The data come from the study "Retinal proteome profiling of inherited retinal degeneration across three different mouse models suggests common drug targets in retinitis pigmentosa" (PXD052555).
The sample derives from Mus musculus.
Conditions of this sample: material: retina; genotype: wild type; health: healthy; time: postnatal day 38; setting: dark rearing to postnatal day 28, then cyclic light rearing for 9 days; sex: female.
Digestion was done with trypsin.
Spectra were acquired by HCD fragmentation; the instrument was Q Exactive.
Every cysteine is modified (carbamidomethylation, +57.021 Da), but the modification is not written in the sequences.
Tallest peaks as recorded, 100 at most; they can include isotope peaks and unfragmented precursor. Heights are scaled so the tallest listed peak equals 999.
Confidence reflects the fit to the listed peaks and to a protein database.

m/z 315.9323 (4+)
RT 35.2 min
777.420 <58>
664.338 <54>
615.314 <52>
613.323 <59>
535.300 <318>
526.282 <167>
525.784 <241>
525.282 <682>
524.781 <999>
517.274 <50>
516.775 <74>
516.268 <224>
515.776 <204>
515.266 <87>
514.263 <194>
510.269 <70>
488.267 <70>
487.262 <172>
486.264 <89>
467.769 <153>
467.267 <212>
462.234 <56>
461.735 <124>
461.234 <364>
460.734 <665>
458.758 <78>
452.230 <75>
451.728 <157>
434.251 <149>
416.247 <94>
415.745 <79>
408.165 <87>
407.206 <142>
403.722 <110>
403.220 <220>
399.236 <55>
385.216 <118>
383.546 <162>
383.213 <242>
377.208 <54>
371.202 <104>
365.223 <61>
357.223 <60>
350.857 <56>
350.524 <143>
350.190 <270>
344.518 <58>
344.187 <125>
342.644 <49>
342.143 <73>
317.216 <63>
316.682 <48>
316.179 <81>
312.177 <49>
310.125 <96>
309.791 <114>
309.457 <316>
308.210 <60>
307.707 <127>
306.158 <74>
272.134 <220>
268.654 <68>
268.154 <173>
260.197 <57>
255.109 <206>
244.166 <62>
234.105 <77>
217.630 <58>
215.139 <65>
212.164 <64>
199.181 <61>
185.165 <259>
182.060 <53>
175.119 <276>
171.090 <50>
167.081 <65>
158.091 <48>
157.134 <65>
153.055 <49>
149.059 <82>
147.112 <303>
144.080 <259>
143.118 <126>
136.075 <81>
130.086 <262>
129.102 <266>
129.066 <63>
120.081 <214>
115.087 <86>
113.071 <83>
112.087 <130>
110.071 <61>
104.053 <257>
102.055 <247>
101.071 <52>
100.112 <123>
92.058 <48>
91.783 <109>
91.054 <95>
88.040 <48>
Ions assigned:
mz,ion
147.112,y1+ +K
434.251,y3+ +MR
217.630,y3++
535.300,y4+ +T
268.154,y4++
664.338,y5+ +E
777.420,y6+ +L
467.267,y7++ +R
524.781,y8++ +D
350.190,y8+++
383.213,y9+++ +V
129.102,y1-H2O+
130.086,y1-NH3+
458.758,y7-NH3++
515.776,y8-H2O++
516.268,y8-NH3++
185.165,a2+
371.202,int VDR
385.216,int DRL
399.236,int RLE
514.263,int DRLE
88.040,immonium D
102.055,immonium E
104.053,immonium M
112.087,immonium R-NH3
268.654,y4++ isotope
350.524,y8+++ isotope
350.857,y8+++ 2nd isotope
383.546,y9+++ isotope
467.769,y7++ isotope
515.266,int DRLE isotope
525.282,y8++ isotope
525.784,y8++ 2nd isotope
526.282,y8++ 3rd isotope
What it could be: {"LVDRLETMRK": 0.99}
Monoisotopic mass: 1259.7020 Da
Precursor mass error: -1.5 ppm
Explained intensity: 49%
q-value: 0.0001
Protein match: Rabphilin-3A (Rph3a, P47708)
Location: 75-84
Organism: Mus musculus